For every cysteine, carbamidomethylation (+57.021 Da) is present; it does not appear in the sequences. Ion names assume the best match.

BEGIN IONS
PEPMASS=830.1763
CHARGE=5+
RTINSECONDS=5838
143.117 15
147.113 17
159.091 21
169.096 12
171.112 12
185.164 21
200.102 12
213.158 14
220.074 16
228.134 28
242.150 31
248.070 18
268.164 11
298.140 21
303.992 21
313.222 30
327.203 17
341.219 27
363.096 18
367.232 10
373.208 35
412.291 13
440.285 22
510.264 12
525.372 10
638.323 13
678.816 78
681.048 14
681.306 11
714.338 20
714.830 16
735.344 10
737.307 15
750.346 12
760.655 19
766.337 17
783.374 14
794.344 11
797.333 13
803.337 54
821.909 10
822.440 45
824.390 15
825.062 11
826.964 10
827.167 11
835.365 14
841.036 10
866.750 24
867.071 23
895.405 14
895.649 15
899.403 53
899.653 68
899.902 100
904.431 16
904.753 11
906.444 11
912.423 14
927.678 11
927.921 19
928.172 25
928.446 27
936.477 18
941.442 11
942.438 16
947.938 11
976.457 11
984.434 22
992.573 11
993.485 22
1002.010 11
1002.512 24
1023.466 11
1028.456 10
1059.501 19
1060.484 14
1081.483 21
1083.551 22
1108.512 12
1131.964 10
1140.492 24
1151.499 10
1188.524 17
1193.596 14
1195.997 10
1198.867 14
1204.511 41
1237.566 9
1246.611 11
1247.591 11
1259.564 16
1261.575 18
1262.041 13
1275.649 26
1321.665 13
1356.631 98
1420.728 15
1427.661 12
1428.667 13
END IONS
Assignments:
y1 +K 147.113
y3 +PE 373.208
y4 +H 510.264
y6 +CI 783.374
y7 +E 912.423
y8 +F 1059.501
y9 +E 1188.524
y10 +A 1259.564
y11 +P 1356.631
y11++ 678.816
y12 +A 1427.661
y12++ 714.338
b2 +CS 248.070
b3 +D 363.096
b21++ 1140.492
b21+++ 760.655
b22++ +Q 1204.511
b22+++ 803.337
b23+++ +L 841.036
y7-NH3 895.405
b22-NH3++ 1195.997
a2 220.074
internal-PAE 298.140
y12 iso1 1428.667
Ranked matches:
#1 CSDYDSDGSHDLIGTFHTSLAQLQAAPAEFECIHPEK: high
PTMs: only the fixed ones; Formula: C178H264N48O63S2; Theoretical neutral mass: 4145.8371 Da; Mass error: +1.9 ppm; Bond coverage: 15 of 36; Taxon: Bos taurus; Precursor neutral mass: 4145.845 Da; Order not fixed by the main ion series: C1-S2, Y4-A21, Q24-A25, C32-I33, P35-E36

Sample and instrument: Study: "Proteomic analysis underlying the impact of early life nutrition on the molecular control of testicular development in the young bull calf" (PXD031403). Sample source (organism): Bos taurus. Sample conditions: material: testes parenchyma. The proteins underwent trypsin digestion. Acquisition: HCD on Q Exactive.